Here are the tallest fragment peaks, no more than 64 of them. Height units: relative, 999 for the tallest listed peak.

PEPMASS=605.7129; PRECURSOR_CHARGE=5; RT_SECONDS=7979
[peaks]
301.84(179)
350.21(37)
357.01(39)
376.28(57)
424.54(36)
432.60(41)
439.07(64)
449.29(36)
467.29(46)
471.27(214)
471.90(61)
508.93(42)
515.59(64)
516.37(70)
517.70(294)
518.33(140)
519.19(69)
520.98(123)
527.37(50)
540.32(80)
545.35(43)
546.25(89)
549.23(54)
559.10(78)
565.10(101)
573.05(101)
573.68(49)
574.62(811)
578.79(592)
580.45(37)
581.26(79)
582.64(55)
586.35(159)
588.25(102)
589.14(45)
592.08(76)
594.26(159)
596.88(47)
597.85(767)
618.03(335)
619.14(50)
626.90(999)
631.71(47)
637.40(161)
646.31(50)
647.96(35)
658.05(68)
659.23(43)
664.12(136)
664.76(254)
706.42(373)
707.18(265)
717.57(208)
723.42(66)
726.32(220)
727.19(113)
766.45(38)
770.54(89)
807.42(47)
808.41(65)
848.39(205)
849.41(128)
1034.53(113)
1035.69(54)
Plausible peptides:
1. [TMT6plex]-GEETAMWISGPGPAPSK[TMT6plex]ST[Phospho]PEK[TMT6plex] - more likely than not
2. [TMT6plex]-GEETAMWISGPGPAPSK[TMT6plex]S[Phospho]TPEK[TMT6plex] - less likely
3. [TMT6plex]-GEETAMWISGPGPAPS[Phospho]K[TMT6plex]STPEK[TMT6plex] - less likely
The site of the modification is ambiguous.
Marked peaks (best match): y3++ (301.84); y1 (376.28); b3-H2O (527.37); b3 (545.35); b8++ (574.62); y12+++ (578.79); p-H3PO4^5 (586.35); y13+++ (597.85); b9++ (618.03); y14+++ (626.90); b4 (646.31); y15+++ (664.76); y8++ (706.42); b5 (717.57); b12++ (723.42); b14++ (807.42); b6 (848.39); b6 13C (849.41); b7 (1034.53); b7 13C (1035.69)

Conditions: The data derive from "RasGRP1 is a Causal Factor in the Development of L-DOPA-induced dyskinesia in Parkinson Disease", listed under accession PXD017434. The sample derives from Mus musculus. Recorded for this sample: material: striatum; treatment: L-DOPA; extract: phosphopeptide enrichment (Fe-NTA). Enzymatic digestion was performed using trypsin. Acquired on Orbitrap Fusion with CID. MS2 resolution: low (0.5 m/z tolerance).